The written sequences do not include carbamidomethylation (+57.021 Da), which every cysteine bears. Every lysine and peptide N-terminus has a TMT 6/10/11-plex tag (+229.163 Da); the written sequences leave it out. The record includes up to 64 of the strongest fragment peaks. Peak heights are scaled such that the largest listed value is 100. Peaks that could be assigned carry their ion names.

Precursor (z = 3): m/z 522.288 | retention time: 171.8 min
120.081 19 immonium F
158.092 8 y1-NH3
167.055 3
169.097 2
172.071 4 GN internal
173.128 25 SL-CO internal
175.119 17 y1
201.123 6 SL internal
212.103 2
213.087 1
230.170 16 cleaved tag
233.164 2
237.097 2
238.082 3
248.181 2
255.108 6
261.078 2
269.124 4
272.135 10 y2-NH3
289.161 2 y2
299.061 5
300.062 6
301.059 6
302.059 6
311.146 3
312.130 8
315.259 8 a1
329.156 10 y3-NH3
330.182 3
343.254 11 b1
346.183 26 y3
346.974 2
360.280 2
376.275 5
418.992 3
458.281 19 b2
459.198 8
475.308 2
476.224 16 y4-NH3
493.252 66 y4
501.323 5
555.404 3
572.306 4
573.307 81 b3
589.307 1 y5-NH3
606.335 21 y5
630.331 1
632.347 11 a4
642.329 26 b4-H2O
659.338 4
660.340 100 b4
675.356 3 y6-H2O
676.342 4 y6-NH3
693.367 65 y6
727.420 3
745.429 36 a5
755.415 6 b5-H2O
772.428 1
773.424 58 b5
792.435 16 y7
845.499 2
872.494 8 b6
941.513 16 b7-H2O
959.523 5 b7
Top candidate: LDDSLVSIFGNR
How sure: 99%
Alternative assignments: none
PTMs: only the fixed ones
Molecular formula: C66[13C]4H114N17[15N]O22
Share of listed intensity explained: 87%
Backbone bonds with an ion: 11 of 11
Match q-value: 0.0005
From protein: Peroxiredoxin-5, mitochondrial (PRDX5, P30044)
Organism: Homo sapiens
Stretches of unproven order: none

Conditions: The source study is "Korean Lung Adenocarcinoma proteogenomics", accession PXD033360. The sample was obtained from Homo sapiens. Sample conditions: material: lung tissue; clinical group: never-smoker lung adenocarcinoma without EGFR or ALK alteration; extract: tryptic peptides, high-pH reversed-phase fraction, global proteome; fraction: 12. enzyme=trypsin. For these measurements the instrument was Q Exactive and fragmentation was done by HCD.